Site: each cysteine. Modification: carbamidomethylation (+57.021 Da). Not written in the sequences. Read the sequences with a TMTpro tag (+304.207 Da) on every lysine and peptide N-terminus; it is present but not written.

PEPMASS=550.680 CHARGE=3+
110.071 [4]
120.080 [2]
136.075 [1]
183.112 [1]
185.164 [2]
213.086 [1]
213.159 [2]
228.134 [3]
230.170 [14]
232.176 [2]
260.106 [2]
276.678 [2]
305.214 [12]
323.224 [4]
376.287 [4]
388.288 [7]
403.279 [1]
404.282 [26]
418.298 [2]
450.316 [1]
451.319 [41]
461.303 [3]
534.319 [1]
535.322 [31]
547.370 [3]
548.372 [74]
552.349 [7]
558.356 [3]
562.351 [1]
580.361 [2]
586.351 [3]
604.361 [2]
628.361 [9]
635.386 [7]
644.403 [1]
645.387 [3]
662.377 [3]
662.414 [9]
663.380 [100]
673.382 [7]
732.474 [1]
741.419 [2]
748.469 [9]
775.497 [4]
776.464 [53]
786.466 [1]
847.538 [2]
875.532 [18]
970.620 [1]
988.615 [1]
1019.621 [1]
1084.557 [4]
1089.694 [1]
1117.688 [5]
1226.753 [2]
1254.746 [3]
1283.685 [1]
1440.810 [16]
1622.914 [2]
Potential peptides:
- VMQIVINPK (confident)
Modifications: only the fixed ones
Calculated mass: 1649.0195 Da
Explained intensity: 76%
Cleavages seen: 8 of 8
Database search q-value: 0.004
Protein match: Coatomer subunit beta' (Copb2, O55029)
Measured neutral mass: 1649.018 Da
Peak identities: b_3 663.38, y_2 548.37, b_4 776.46, y_1 451.32, b_2 535.32, b_1 404.28, b_5 875.53, whole tag 305.21, y_3 662.41, a_4 748.47, a_3 635.39, a_1 376.29, y_4 775.50, y_3-NH3 645.39, y_7²⁺ 558.36, int. IN 228.13, int. IV-CO 185.16, a_5 847.54, int. MQ 260.11, int. IV 213.16, y_3-H2O 644.40, b_6 988.62

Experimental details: Taxonomy: Mus musculus. The sample: material: chondrocytes; extract: total protein (unenriched); fraction: 11. The protease used was trypsin. Instrument for these spectra: Orbitrap Fusion Lumos.